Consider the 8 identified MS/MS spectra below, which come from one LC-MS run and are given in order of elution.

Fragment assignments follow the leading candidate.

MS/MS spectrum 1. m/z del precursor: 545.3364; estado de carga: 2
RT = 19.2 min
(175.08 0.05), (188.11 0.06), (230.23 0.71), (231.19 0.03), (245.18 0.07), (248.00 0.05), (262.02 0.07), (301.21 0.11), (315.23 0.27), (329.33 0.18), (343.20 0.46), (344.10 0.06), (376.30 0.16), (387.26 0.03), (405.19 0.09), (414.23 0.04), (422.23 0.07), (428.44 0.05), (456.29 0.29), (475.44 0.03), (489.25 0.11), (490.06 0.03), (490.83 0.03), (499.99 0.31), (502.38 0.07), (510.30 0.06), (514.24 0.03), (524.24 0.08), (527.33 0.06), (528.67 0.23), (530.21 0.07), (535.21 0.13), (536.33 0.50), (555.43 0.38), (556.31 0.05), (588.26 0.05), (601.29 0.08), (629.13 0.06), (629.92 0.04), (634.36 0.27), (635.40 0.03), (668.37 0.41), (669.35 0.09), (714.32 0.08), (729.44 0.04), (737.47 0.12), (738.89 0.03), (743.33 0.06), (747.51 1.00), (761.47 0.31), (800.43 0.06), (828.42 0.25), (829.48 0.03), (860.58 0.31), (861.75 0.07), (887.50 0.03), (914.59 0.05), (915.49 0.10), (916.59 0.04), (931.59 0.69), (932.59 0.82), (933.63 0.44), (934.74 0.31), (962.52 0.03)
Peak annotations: 175.08 = y1 +R, 262.02 = y2 +S, 422.23 = y3 +C(cam), 535.21 = y4 +L, 634.36 = y5 +V, 747.51 = y6 +I, 343.20 = b1 +(tmt)-I, 456.29 = b2 +I, 555.43 = b3 +V, 668.37 = b4 +L, 828.42 = b5 +C(cam), 915.49 = b6 +S, 405.19 = y3-NH3, 729.44 = y6-H2O, 315.23 = a1, 428.44 = a2, 527.33 = a3, 800.43 = a5, 887.50 = a6, 536.33 = p-H2O 2+, 556.31 = b3 M+1, 635.40 = y5 M+1, 669.35 = b4 M+1, 829.48 = b5 M+1, 916.59 = b6 M+1
Candidates:
#1 (tmt)-IIVLC(cam)SR, 99%

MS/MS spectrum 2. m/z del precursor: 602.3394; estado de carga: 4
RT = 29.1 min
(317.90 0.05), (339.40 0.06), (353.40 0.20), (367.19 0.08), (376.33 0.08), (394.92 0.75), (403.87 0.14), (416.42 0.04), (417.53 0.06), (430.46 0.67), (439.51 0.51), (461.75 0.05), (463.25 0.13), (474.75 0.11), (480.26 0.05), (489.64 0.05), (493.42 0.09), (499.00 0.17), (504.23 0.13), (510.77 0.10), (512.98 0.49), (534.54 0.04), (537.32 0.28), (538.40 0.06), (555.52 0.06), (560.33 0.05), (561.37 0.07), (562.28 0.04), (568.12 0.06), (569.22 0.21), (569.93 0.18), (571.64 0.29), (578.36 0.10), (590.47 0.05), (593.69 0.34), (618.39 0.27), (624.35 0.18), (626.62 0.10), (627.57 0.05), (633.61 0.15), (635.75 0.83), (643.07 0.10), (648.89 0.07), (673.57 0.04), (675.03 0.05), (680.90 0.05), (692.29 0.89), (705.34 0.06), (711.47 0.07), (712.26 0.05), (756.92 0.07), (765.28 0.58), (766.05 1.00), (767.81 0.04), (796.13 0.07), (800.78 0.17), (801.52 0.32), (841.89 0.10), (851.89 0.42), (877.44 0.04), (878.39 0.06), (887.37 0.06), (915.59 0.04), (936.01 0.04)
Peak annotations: 376.33 = y1 +K(tmt), 463.25 = y2 +S, 578.36 = y3 +D, 493.42 = y6 2+ +PYF, 571.64 = y7 2+ +R, 635.75 = y8 2+ +Q, 692.29 = y9 2+ +L, 765.28 = y10 2+ +F, 510.77 = y10 3+, 800.78 = y11 2+ +A, 851.89 = y12 2+ +T, 367.19 = b1 +(tmt)-H, 480.26 = b2 +L, 537.32 = b3 +G, 705.34 = b5 +PA, 353.40 = b5 2+, 403.87 = b6 2+ +T, 877.44 = b7 +A, 439.51 = b7 2+, 512.98 = b8 2+ +F, 569.22 = b9 2+ +L, 633.61 = b10 2+ +Q, 711.47 = b11 2+ +R, 474.75 = b11 3+, 841.89 = b13 2+ +PY, 624.35 = y14 3+ or b10-H2O 2+, 538.40 = b3 M+1
Candidates:
#1 (tmt)-HLGPATAFLQRPYFDSK(tmt), 99%

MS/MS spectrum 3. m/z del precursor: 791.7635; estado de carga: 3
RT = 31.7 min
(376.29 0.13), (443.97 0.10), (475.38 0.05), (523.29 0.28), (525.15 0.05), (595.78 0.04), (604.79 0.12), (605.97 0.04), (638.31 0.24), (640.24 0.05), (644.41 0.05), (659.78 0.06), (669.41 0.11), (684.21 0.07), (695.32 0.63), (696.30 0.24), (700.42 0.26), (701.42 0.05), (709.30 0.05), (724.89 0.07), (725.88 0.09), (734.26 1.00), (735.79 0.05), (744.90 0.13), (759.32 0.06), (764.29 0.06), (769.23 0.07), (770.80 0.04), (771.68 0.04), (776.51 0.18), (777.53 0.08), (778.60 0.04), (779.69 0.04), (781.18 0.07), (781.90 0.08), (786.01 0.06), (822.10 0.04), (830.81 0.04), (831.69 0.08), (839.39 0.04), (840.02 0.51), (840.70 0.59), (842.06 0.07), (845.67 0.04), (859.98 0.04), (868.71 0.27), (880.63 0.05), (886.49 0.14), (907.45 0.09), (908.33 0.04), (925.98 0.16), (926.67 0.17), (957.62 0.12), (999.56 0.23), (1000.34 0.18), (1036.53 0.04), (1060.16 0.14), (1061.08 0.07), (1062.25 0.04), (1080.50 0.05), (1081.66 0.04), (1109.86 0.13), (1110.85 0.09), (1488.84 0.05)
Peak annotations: 376.29 = y1 +K(tmt), 523.29 = y2 +F, 638.31 = y3 +D, 695.32 = y4 +G, 907.45 = y6 +IV, 1036.53 = y7 +E, 845.67 = y13 2+, 684.21 = b4, 1080.50 = b8, 604.79 = b9 2+ +Q, 669.41 = b10 2+ +E, 734.26 = b11 2+ +E, 840.02 = b13 2+ +IV, 868.71 = b14 2+ +G, 925.98 = b15 2+ +D, 999.56 = b16 2+ +F, 595.78 = b9-H2O 2+, 724.89 = b11-H2O 2+, 696.30 = y4 M+1, 908.33 = y6 M+1, 1081.66 = b8 M+1
Candidates:
#1 (tmt)-ESHTPVSIQEEIVGDFK(tmt), 99%

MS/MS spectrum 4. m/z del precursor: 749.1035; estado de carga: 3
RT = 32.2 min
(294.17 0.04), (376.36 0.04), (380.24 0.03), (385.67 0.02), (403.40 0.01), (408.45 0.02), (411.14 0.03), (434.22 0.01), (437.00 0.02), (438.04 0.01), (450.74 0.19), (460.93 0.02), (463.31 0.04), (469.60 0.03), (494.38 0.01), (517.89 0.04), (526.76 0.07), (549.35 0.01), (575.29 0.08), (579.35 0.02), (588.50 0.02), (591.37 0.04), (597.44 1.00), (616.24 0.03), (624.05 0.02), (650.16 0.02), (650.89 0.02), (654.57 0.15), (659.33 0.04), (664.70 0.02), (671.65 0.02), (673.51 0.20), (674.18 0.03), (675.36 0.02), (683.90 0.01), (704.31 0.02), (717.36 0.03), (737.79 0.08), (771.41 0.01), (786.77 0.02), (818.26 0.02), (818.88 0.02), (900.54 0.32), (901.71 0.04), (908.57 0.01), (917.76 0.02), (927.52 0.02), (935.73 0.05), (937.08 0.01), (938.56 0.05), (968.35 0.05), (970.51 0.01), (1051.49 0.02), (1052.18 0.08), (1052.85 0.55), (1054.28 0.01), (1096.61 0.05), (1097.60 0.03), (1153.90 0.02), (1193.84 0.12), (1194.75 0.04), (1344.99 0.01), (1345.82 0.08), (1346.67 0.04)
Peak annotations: 376.36 = y1 +K(tmt), 463.31 = y2 +S, 591.37 = y3 +Q, 900.54 = y6 +PVL, 450.74 = y6 2+, 1096.61 = y8 +PV, 1193.84 = y9 +P, 597.44 = y9 2+, 654.57 = y10 2+ +N, 616.24 = b4, 938.56 = b8, 1052.85 = b9 +N, 526.76 = b9 2+, 575.29 = b10 2+ +P, 624.05 = b11 2+ +P, 1345.82 = b12 +V, 935.73 = b17 2+, 517.89 = b9-H2O 2+, 673.51 = b5 or b12 2+, 901.71 = y6 M+1, 1097.60 = y8 M+1, 1194.75 = y9 M+1, 1346.67 = b12 M+1
Candidates:
#1 (tmt)-SLGEGPPANPPVPVLQSK(tmt), 90%

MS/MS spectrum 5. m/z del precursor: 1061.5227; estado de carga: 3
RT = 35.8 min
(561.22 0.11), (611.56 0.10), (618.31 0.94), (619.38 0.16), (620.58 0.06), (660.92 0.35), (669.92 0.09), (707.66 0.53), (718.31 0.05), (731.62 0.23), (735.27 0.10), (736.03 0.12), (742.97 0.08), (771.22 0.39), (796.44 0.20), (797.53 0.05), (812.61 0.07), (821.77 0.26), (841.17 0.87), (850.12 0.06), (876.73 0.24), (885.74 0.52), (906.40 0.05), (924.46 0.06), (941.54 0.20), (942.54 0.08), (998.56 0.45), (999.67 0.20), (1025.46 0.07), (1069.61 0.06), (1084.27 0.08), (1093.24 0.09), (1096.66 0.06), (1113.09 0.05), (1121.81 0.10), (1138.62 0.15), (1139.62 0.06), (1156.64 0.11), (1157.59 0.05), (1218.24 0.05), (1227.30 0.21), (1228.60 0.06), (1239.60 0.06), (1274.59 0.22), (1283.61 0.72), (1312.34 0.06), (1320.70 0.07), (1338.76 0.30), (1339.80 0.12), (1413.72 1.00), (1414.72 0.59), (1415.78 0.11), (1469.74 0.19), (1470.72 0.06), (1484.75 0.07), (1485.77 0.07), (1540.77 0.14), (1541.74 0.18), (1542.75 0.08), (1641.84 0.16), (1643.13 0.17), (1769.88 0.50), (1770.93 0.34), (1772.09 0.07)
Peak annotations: 561.22 = y5, 618.31 = y6 +G, 941.54 = y9 +PLL, 998.56 = y10 +G, 1069.61 = y11 +A, 1156.64 = y12 +S, 1413.72 = y14 +PC(cam), 707.66 = y14 2+, 1484.75 = y15 +A, 742.97 = y15 2+, 1541.74 = y16 +G, 771.22 = y16 2+, 718.31 = b5, 906.40 = b7 +ST, 1138.62 = b9 +TM, 1239.60 = b10 +T, 1338.76 = b11 +V, 669.92 = b11 2+, 1469.74 = b12 +M, 1540.77 = b13 +A, 1641.84 = b14 +T, 850.12 = b15 2+ +G, 1769.88 = b16 +A, 885.74 = b16 2+, 1093.24 = b20 2+, 1121.81 = b21 2+ +G, 924.46 = y9-NH3, 1320.70 = b11-H2O, 841.17 = b15-H2O 2+, 876.73 = b16-H2O 2+, 1084.27 = b20-H2O 2+, 821.77 = y17 2+ or b14 2+, 1283.61 = y26 2+ or b24 2+, 619.38 = y6 M+1, 942.54 = y9 M+1, 999.67 = y10 M+1, 1157.59 = y12 M+1, 1339.80 = b11 M+1, 1414.72 = y14 M+1, 1470.72 = b12 M+1, 1485.77 = y15 M+1, 1542.75 = y16 M+1, 1770.93 = b16 M+1
Candidates:
#1 (tmt)-QTSATSTTMTVMATGAPC(cam)SAGPLLGPSMAR, 98%

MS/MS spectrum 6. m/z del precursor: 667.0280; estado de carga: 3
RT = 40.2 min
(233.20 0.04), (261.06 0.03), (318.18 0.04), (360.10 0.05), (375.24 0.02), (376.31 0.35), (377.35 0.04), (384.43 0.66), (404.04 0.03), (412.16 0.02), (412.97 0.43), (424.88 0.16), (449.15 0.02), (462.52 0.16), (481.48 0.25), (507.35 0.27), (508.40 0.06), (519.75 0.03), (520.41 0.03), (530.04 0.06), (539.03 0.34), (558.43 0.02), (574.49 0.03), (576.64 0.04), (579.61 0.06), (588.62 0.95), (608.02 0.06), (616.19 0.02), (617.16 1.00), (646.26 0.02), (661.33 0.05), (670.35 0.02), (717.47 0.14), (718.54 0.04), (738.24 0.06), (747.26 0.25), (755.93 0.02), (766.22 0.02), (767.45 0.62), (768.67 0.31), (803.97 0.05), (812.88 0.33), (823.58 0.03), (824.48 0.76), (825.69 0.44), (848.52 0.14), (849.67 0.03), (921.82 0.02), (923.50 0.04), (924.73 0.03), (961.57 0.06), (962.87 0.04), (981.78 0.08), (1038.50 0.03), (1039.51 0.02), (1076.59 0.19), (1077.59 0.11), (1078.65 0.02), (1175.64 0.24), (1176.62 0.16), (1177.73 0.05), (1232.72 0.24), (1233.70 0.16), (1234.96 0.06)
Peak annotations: 376.31 = y1 +K(tmt), 507.35 = y2 +M, 767.45 = y4 +PY, 384.43 = y4 2+, 824.48 = y5 +G, 412.97 = y5 2+, 923.50 = y6 +V, 462.52 = y6 2+, 1038.50 = y7 +D, 519.75 = y7 2+, 576.64 = y8 2+ +L, 717.47 = b5, 848.52 = b6 +M, 424.88 = b6 2+, 961.57 = b7 +L, 481.48 = b7 2+, 1076.59 = b8 +D, 539.03 = b8 2+, 1175.64 = b9 +V, 588.62 = b9 2+, 1232.72 = b10 +G, 617.16 = b10 2+, 747.26 = b12 2+ +PY, 812.88 = b13 2+ +M, 608.02 = b10-H2O 2+, 377.35 = y1 M+1, 508.40 = y2 M+1, 718.54 = b5 M+1, 849.67 = b6 M+1, 1039.51 = y7 M+1, 1077.59 = b8 M+1, 1176.62 = b9 M+1, 1233.70 = b10 M+1
Candidates:
#1 (tmt)-ETSGLMLDVGPYMK(tmt), 99%

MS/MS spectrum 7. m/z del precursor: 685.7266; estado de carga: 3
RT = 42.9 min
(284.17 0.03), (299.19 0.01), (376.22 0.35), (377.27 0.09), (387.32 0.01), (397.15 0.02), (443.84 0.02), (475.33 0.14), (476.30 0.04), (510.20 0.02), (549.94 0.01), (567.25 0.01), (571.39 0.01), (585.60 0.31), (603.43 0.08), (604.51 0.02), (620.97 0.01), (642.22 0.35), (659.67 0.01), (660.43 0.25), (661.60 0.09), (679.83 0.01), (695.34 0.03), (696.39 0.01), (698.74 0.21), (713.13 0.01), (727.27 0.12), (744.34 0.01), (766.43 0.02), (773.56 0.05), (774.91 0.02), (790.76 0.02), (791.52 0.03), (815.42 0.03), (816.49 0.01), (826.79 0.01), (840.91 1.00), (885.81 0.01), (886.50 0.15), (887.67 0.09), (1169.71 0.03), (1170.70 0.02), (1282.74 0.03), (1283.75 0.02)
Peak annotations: 376.22 = y1 +K(tmt), 475.33 = y2 +V, 603.43 = y3 +Q, 660.43 = y4 +G, 773.56 = y5 +L, 815.42 = b6, 886.50 = b7 +A, 1282.74 = b11, 642.22 = b11 2+, 698.74 = b12 2+ +L, 840.91 = b15 2+ +GQV, 585.60 = y9 2+ or b10 2+, 727.27 = b13 2+ or b5-NH3, 377.27 = y1 M+1, 476.30 = y2 M+1, 604.51 = y3 M+1, 661.60 = y4 M+1, 816.49 = b6 M+1, 887.67 = b7 M+1, 1283.75 = b11 M+1
Candidates:
#1 (tmt)-AAEGWAAPDALLGQVK(tmt), 99%

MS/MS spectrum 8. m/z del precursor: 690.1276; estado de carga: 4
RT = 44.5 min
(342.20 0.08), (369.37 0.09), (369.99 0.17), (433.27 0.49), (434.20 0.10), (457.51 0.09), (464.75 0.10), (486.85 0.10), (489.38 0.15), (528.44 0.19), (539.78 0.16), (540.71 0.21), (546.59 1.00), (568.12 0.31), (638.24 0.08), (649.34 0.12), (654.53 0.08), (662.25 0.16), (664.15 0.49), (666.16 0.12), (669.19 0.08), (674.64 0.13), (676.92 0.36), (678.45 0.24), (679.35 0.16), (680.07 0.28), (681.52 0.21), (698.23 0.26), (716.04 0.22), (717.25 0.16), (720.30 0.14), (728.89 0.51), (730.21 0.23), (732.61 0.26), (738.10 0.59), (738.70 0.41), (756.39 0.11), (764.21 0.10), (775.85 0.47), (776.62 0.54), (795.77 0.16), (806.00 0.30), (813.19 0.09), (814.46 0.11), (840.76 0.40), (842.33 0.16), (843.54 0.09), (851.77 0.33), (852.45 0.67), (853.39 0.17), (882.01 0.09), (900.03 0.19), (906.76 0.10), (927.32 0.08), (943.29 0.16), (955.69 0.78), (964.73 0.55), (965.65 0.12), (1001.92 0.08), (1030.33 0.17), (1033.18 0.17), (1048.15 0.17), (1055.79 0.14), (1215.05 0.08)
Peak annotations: 433.27 = y2 +GK(tmt), 546.59 = y3 +L, 489.38 = y6 2+ +FHF, 539.78 = y7 2+ +T, 852.45 = y12 2+, 649.34 = y14 3+ +NQ, 1001.92 = y15 2+ +G, 756.39 = b5, 927.32 = b7 +GN, 1055.79 = b8 +Q, 840.76 = b13 2+, 964.73 = b15 2+ +TF, 1033.18 = b16 2+ +H, 738.10 = b17 3+ +F, 775.85 = b18 3+ +L, 882.01 = b14-H2O 2+, 955.69 = b15-H2O 2+, 528.44 = y3-H2O or b8 2+, 730.21 = y10 2+ or y17 3+, 434.20 = y2 M+1
Candidates:
#1 (tmt)-NLLSVGNQPFHQDTFHFLGK(tmt), 99%

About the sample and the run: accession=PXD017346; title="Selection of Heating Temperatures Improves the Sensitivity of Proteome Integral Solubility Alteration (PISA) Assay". The sample was taken from Homo sapiens. Recorded for this sample: material: cell line lysate. Digest: trypsin. Acquisition: CID on Orbitrap Fusion. MS2 resolution: low (0.5 m/z tolerance).